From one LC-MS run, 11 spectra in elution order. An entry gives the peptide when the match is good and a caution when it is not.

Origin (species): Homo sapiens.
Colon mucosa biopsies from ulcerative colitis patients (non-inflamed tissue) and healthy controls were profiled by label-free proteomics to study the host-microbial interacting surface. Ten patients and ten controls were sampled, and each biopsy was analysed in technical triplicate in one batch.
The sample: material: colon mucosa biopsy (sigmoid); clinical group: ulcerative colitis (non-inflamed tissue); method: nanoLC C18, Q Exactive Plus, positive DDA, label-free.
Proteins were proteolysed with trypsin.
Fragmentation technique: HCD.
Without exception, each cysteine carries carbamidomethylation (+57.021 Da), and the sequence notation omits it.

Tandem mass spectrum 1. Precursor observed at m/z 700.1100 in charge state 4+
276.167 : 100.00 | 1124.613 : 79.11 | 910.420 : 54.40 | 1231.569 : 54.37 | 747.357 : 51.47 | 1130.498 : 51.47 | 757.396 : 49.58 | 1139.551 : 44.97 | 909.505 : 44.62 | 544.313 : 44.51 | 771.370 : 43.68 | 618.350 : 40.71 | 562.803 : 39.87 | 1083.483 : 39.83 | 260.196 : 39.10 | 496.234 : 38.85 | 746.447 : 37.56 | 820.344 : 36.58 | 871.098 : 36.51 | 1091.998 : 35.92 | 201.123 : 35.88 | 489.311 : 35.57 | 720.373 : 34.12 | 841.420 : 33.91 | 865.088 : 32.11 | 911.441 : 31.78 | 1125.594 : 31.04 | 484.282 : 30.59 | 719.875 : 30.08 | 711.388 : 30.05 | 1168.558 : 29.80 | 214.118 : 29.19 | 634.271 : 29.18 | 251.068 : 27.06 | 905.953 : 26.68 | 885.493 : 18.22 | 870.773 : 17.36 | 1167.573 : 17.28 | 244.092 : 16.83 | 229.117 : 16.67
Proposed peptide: SVVSLKNEEENENSISQYKESVKR at M+1
ID confidence: 0.90
Elemental formula: C117H194N34O45
Peak labels: y4 (489.311); y9(2+) (562.803); y5 (618.350); b7-NH3 (711.388); y12(2+) (719.875); y12(2+)+i (720.373); y6 (746.447); b14-H2O(2+) (771.370); y14(2+) (841.420); y22(3+) (870.773); y15(2+) (905.953); y7 (909.505); y18-NH3(2+) (1083.483); y18(2+) (1091.998); y9 (1124.613)

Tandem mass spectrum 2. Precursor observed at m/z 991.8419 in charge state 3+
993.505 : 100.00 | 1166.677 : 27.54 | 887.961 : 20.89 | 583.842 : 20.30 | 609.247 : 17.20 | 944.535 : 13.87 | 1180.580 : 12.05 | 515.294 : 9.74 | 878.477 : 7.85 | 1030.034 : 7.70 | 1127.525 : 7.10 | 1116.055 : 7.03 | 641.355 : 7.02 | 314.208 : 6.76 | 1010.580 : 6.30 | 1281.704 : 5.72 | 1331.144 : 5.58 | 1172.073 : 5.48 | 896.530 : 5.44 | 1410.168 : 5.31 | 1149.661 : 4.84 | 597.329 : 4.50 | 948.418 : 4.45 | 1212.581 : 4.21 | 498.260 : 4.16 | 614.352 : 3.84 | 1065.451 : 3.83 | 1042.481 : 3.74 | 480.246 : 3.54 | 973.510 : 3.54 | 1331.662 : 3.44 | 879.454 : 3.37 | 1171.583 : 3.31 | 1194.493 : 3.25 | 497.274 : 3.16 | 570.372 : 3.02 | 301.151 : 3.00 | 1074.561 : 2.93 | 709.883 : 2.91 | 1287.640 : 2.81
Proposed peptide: SLLSNVEGDNAVPMQHN[Deamidated]NRPTQPLKGR
ID confidence: 0.85
Elemental formula: C124H205N41O42S
Peak labels: int SNV (301.151); b3 (314.208); b5-H2O (497.274); b5-NH3 (498.260); y5 (570.372); y10(2+) (583.842); b6-NH3 (597.329); int PMQHN[Deamidated] (609.247); b6 (614.352); y11(2+) (641.355); y12(2+) (709.883); y15-NH3(2+) (879.454); y15(2+) (887.961); y8 (896.530); y18(2+) (1030.034); y20(2+) (1116.055); y10 (1166.677); y21-H2O(2+) (1171.583); y21-NH3(2+) (1172.073); y21(2+) (1180.580); y11 (1281.704)

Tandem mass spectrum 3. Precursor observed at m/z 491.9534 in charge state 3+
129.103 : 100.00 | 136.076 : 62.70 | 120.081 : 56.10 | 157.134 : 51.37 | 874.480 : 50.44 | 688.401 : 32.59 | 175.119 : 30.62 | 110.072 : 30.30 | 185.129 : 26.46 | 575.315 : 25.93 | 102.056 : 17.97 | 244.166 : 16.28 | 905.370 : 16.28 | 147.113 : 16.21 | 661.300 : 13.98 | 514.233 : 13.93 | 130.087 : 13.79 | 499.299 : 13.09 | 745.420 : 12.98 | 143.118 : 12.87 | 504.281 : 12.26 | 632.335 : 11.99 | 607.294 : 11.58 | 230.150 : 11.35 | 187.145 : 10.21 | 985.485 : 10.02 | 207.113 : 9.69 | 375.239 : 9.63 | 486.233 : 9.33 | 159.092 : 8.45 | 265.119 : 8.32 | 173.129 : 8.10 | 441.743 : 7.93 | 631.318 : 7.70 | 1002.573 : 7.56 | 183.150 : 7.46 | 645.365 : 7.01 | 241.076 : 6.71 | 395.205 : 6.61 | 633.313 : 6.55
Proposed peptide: ALVSTKWLAESIR
ID confidence: 0.99
Elemental formula: C67H112N18O19
Peak labels: immonium E (102.056); a2 (157.134); immonium W (159.092); y1 (175.119); b2 (185.129); y3 (375.239); y4 (504.281); y5 (575.315); y11(2+) (645.365); y6 (688.401); y7 (874.480); y8 (1002.573)

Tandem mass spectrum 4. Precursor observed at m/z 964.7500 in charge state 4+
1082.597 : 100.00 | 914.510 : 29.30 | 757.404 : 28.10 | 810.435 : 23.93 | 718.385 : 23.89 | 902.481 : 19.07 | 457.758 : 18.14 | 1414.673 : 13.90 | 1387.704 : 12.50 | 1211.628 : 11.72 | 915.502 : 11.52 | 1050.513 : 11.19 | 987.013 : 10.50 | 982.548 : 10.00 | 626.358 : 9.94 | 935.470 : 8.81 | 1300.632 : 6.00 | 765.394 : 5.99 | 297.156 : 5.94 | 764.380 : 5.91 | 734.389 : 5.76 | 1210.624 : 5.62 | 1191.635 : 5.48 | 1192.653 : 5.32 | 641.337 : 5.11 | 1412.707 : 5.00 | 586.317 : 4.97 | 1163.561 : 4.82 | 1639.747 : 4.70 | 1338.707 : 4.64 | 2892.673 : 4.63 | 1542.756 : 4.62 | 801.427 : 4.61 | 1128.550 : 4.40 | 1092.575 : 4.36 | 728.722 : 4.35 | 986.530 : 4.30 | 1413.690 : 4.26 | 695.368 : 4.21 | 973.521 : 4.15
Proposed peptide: RVEIQMPKPAEAPTAPSPAQTLEN[Deamidated]SEPAPVSQLQSR
ID confidence: 0.45
Other contenders: RVEIQMPKPAEAPTAPSPAQTLENSEPAPVSQLQSR at M+1 [0.40]; RVEIQMPKPAEAPTAPSPAQ[Deamidated]TLENSEPAPVSQLQSR [0.05]
Peak labels under the best match: int PAQ (297.156); y8(2+) (457.758); b5 (626.358); y12-NH3(2+) (641.337); y6 (718.385); b21(3+) (734.389); b6 (757.404); b15-H2O(2+) (801.427); b15(2+) (810.435); b17(2+) (902.481); y8 (914.510); b8 (982.548); b19(2+) (986.530); y10 (1082.597); b21-NH3(2+) (1092.575); y11 (1211.628); b26(2+) (1387.704); y13 (1413.690); y14 (1542.756)

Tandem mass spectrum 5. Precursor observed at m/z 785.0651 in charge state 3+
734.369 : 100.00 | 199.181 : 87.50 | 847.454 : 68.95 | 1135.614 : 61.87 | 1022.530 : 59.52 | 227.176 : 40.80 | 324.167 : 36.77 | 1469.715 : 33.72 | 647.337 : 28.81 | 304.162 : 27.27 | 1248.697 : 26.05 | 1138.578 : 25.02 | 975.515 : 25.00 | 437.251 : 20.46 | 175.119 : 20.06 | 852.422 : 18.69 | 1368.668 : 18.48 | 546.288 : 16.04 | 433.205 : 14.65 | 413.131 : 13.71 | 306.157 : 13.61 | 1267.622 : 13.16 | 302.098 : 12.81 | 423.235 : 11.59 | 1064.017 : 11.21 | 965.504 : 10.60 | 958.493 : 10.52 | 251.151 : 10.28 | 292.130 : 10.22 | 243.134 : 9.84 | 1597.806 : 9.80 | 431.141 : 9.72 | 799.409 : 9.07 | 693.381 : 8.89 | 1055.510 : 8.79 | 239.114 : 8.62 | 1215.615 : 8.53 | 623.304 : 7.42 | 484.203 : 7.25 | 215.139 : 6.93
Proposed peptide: LLEGEDVKTTEYQLSTLEER
ID confidence: 0.99
Elemental formula: C101H165N25O39
Peak labels: y1 (175.119); a2 (199.181); int TL (215.139); b2 (227.176); int LE (243.134); int YQ (292.130); int GED (302.098); y2 (304.162); int EGED (431.141); y3 (433.205); y4 (546.288); y5 (647.337); y6 (734.369); y13(2+) (799.409); y7 (847.454); y8-NH3 (958.493); y8 (975.515); y18(2+) (1064.017); y9 (1138.578); b11 (1215.615); y10 (1267.622); y11 (1368.668); y12 (1469.715); y13 (1597.806)

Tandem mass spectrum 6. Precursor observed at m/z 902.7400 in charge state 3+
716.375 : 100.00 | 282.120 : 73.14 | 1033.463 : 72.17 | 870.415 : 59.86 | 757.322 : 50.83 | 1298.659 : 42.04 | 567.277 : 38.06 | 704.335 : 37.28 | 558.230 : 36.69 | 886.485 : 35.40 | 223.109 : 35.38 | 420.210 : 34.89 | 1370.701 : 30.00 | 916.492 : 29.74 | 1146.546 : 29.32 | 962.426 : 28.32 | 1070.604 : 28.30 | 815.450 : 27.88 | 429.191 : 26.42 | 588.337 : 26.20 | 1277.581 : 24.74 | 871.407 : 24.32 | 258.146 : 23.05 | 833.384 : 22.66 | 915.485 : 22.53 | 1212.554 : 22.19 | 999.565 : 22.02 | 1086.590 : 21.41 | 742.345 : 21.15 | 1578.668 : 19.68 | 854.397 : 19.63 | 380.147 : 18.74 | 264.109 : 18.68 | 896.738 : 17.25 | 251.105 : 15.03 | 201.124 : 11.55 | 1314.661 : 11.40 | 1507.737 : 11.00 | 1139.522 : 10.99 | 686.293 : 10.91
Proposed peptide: SGHFEQAIKEGEDMIAEEHFGSEK at M+1
ID confidence: 0.90
Elemental formula: C116H173N31O42S
Peak labels: y2-H2O (258.146); b3-H2O (264.109); b3 (282.120); y4 (420.210); b4 (429.191); b5 (558.230); y5 (567.277); b6 (686.293); y6 (704.335); b7 (757.322); y7 (833.384); y22(3+) (854.397); b8 (870.415); p-NH3(3+) (896.738); y8 (962.426); y9 (1033.463); y10 (1146.546); y21(2+) (1212.554); y11 (1277.581); y14 (1578.668)

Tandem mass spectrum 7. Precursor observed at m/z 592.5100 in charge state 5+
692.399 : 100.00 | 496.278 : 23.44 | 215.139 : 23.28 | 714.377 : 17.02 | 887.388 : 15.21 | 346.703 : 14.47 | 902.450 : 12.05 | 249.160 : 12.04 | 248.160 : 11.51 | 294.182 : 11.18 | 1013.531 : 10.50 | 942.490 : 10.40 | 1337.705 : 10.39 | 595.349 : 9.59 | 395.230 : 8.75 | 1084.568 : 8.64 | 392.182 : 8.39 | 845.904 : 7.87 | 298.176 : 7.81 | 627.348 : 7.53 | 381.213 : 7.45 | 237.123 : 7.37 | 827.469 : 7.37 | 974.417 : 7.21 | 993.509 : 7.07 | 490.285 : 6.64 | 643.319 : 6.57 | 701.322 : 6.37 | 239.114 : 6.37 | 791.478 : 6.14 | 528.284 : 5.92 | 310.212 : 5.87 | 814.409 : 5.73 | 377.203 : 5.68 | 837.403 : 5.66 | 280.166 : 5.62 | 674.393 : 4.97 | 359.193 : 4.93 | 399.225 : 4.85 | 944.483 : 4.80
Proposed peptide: KRNEDEDSPNKLYTLVTYVPVTTFK at M+1
ID confidence: 0.90
Elemental formula: C133H209N33O43
Peak labels: int TL (215.139); y2 (294.182); y5(2+) (298.176); y6(2+) (346.703); y3 (395.230); int PVTT (399.225); y4 (496.278); b4 (528.284); y5 (595.349); b5 (643.319); y6-H2O (674.393); y6 (692.399); b14(2+) (845.904); b7 (887.388); b15(2+) (902.450); b8 (974.417); b17-H2O(2+) (993.509)

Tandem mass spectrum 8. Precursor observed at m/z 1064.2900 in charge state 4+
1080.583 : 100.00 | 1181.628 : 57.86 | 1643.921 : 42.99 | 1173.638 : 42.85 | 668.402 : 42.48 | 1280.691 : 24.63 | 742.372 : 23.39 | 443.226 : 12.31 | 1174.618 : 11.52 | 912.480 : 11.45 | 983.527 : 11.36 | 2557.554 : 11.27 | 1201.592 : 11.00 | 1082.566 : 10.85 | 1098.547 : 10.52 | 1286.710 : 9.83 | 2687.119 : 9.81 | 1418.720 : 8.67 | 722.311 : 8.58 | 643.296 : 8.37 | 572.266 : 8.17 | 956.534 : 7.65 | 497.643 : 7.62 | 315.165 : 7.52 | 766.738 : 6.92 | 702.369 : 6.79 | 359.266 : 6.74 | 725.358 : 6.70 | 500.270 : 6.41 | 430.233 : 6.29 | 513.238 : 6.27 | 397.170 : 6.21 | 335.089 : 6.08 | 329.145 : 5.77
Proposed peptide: ADKQEAVFENLDKPGETQVISYEMLHVTPPMSPPDVLK at M+1
ID confidence: 0.85
Elemental formula: C189H298N46O61S2
Peak labels: b3 (315.165); int QEA (329.145); y3 (359.266); int SPPD (397.170); b4 (443.226); b5 (572.266); b6 (643.296); y6 (668.402); b7-NH3 (725.358); b7 (742.372); y9 (983.527); y10 (1080.583); b20-NH3(2+) (1098.547); y11 (1181.628); y12 (1280.691)

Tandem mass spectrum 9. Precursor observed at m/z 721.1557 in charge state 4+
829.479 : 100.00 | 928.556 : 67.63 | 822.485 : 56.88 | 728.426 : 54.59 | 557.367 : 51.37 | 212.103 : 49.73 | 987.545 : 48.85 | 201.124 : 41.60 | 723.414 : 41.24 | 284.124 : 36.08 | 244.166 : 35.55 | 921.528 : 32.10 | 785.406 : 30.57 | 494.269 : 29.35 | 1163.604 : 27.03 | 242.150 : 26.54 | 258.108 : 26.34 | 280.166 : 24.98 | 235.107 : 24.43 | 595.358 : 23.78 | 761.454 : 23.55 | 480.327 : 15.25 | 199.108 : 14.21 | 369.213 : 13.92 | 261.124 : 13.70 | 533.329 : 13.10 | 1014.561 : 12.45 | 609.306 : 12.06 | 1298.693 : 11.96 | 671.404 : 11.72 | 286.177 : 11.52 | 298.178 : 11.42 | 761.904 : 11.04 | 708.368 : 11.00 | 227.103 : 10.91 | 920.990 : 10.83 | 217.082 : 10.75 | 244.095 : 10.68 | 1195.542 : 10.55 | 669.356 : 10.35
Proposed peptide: TALQEEIKSKVDQIQEIVTGNPTVIK
ID confidence: 0.90
Elemental formula: C126H217N33O43
Peak labels: int PTV-H2O (280.166); b3 (286.177); int PTV (298.178); y5 (557.367); y6 (671.404); y7 (728.426); b7 (785.406); y8 (829.479); b16(2+) (920.990); y9 (928.556)

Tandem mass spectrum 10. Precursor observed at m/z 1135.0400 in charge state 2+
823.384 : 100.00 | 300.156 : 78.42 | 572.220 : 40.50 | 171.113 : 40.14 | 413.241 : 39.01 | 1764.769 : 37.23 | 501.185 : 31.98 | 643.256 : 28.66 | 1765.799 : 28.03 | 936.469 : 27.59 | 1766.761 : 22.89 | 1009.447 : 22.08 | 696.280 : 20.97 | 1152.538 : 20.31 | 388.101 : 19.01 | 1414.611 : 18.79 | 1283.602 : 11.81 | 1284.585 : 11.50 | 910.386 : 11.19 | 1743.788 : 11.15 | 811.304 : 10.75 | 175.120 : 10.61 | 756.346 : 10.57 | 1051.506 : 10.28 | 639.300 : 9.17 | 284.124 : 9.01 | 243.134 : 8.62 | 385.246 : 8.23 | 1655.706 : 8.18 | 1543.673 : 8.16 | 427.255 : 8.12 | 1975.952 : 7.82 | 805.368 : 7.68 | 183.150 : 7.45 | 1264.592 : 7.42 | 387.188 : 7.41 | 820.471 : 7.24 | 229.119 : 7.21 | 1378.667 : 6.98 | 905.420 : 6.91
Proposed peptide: AVEILAQEMMTDLPSSFEEK at M+1
ID confidence: 0.60
Other contenders: AVEILAQ[Deamidated]EMMTDLPSSFEEK [0.25]
The extra dalton could be deamidation or an isotope peak.
Peak labels under the best match: b2 (171.113); int VE (229.119); int EI (243.134); b3 (300.156); a4 (385.246); y3-H2O (387.188); b4 (413.241); int EILA (427.255); y5 (639.300); y7-H2O (805.368); y7 (823.384); y8 (936.469); y9 (1051.506); y10 (1152.538); y11 (1283.602); y12 (1414.611); y13 (1543.673)

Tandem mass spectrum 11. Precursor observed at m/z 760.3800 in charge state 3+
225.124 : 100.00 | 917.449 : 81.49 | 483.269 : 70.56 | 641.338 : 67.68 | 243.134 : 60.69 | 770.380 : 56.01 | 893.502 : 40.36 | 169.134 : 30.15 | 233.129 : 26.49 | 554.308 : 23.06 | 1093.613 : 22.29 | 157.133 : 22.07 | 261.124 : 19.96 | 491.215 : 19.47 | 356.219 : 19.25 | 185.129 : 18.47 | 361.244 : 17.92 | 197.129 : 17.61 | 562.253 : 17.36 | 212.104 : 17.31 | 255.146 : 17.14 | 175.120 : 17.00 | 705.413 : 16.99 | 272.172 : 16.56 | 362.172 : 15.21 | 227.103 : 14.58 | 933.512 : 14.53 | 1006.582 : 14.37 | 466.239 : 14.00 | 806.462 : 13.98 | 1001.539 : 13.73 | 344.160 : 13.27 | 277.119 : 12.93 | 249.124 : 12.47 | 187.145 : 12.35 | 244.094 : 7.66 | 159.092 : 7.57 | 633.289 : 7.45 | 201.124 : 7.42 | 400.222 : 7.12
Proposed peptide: ALGSAIEYTIEN[Deamidated]VFESAPNPR
ID confidence: 0.80
Other contenders: ALGSAIEYTIENVFESAPNPR at M+1 [0.10]
The extra dalton could be deamidation or an isotope peak.
Peak labels under the best match: a2 (157.133); y1 (175.120); b2 (185.129); int PN (212.104); int IE-H2O (225.124); int IE (243.134); int FE-CO (249.124); y2-NH3 (255.146); y2 (272.172); int FE (277.119); int N[Deamidated]VF (362.172); b5 (400.222); y4-NH3 (466.239); y4 (483.269); int EN[Deamidated]VF (491.215); y5 (554.308); y6 (641.338); y7 (770.380); y8 (917.449); b10-H2O (1001.539)